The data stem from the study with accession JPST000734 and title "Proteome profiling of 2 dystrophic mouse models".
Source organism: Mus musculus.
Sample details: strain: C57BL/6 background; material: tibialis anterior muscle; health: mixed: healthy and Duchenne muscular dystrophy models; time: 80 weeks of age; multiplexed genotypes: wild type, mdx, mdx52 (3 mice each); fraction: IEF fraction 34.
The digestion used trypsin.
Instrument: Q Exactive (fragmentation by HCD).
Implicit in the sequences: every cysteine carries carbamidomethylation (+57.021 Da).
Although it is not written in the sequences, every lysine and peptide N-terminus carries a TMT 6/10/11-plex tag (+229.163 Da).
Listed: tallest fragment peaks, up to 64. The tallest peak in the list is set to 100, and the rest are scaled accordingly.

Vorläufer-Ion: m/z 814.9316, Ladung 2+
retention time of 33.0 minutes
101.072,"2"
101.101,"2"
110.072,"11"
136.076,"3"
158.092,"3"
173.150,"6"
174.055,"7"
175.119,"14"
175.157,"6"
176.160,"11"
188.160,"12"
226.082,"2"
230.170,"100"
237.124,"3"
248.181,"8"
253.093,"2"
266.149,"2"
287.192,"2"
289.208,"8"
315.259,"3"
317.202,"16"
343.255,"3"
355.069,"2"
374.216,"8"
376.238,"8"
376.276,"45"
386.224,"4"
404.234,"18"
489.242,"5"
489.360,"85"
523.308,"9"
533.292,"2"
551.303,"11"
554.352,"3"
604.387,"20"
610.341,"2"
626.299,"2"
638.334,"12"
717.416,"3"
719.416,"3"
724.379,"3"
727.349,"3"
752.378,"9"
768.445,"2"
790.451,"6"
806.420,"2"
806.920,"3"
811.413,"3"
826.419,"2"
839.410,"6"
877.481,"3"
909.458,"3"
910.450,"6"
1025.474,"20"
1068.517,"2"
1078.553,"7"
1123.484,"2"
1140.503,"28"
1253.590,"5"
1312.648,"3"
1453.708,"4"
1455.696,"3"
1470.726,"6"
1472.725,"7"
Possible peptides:
1) SSFSNSADDIK - confident, 99%
Modified residues: only the fixed ones
Elemental formula: C64[13C]8H115N15[15N]2O25
Calculated monoisotopic mass: 1627.8459 Da
Precursor mass error: +1.7 ppm
Neutral mass: 1627.849 Da
Residues whose order the peaks leave open: none
Annotated peaks:
230.170	intact tag
289.208	a1
317.202	b1
376.238	a2
376.276	y1
386.224	b2-H2O
404.234	b2
489.360	y2
523.308	a3
533.292	b3-H2O
551.303	b3
604.387	y3
610.341	a4
638.334	b4
719.416	y4
724.379	a5
752.378	b5
790.451	y5
806.420	prec-NH3(2+)
806.920	prec-NH3(2+) isotope
811.413	a6
839.410	b6
877.481	y6
910.450	b7
1025.474	b8
1078.553	y8
1123.484	b9-NH3
1140.503	b9
1253.590	b10
1312.648	y10